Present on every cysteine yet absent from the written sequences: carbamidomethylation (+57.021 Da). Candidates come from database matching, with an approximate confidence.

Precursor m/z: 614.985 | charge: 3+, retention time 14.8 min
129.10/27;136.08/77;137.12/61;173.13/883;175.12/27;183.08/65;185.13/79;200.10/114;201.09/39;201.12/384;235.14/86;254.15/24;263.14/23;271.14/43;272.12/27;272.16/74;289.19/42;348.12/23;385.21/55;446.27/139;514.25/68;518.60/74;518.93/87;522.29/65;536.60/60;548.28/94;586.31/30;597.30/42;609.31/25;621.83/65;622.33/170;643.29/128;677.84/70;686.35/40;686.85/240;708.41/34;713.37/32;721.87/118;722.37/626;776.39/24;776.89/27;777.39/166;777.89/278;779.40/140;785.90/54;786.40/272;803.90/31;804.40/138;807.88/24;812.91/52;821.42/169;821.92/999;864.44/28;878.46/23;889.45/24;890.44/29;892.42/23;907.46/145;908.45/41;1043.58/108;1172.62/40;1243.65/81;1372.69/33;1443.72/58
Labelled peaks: y1 (185.13); y3 (385.21); y4 (514.25); y5 (643.29); y6 (779.40); y7 (907.46); y8 (1043.58); y8^2 (522.29); y9 (1172.62); y10 (1243.65); y10^2 (622.33); y11 (1372.69); y11^2 (686.85); y12 (1443.72); y12^2 (722.37); y13^2 (786.40); y14^2 (821.92); y14^3 (548.28); y15^2 (878.46); b2 (201.12); b3 (272.16); y7-H2O (889.45); y7-NH3 (890.44); y11-H2O^2 (677.84); y12-H2O^2 (713.37); y13-H2O^2 (777.39); y13-NH3^2 (777.89); y14-H2O^2 (812.91); b3-H2O (254.15); a2 (173.13); p-NH3^3 (609.31); internal-AE-H2O (183.08); internal-AQ (200.10); internal-AE (201.09); internal-AQA (271.14); internal-AEA (272.12)
Possible sequences:
* SLAQAEAEK(+8)QK(+8)EEAER(+10), probability 0.99
Formula: C56[13C]18H125N15[15N]8O30
Calculated mass: 1841.9329 Da
Explained intensity: 78%
Cleavages seen: 14 of 15
From protein: Plectin (PLEC, Q15149)
Species: Homo sapiens
Neutral mass: 1841.933 Da

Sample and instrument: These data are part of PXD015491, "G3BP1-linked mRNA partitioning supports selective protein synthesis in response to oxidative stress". Material from Homo sapiens was analysed. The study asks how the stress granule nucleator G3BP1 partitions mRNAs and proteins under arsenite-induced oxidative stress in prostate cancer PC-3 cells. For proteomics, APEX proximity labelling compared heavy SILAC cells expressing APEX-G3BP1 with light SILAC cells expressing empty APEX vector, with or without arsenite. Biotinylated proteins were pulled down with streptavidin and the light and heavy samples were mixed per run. The sample: strain: PC-3; material: cells; extract: streptavidin pull-down of APEX-biotinylated proteins; silac mix: light empty-vector APEX control and heavy APEX-G3BP1. enzyme=trypsin. Data were collected with HCD fragmentation on Orbitrap Fusion Lumos.